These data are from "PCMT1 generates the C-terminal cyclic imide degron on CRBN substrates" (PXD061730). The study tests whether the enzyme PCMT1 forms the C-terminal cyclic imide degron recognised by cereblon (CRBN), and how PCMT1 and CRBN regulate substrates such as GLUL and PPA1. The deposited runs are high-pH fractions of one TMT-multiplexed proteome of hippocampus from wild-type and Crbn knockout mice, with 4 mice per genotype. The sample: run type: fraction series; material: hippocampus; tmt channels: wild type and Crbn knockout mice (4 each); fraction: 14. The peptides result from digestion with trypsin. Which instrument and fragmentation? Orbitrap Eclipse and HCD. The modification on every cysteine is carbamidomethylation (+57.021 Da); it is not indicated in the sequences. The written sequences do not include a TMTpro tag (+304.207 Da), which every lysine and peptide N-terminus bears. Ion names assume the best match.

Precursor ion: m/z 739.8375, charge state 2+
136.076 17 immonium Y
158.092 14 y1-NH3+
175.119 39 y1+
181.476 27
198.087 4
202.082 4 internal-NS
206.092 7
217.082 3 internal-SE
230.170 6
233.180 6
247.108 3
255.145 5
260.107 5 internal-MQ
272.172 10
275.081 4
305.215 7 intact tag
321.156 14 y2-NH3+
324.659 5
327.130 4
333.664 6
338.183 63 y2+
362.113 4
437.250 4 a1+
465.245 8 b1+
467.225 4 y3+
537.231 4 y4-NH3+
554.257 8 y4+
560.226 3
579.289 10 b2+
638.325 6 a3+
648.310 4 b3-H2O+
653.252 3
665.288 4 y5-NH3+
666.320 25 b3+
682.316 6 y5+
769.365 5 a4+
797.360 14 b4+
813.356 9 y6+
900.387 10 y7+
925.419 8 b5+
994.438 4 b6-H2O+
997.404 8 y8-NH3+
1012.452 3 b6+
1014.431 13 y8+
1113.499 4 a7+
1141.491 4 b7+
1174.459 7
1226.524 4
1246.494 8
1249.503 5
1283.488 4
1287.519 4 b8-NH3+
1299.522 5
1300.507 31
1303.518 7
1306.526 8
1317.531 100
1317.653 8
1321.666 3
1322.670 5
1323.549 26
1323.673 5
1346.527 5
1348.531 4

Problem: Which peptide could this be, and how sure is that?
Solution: CNSMQSEYR
Match confidence: confident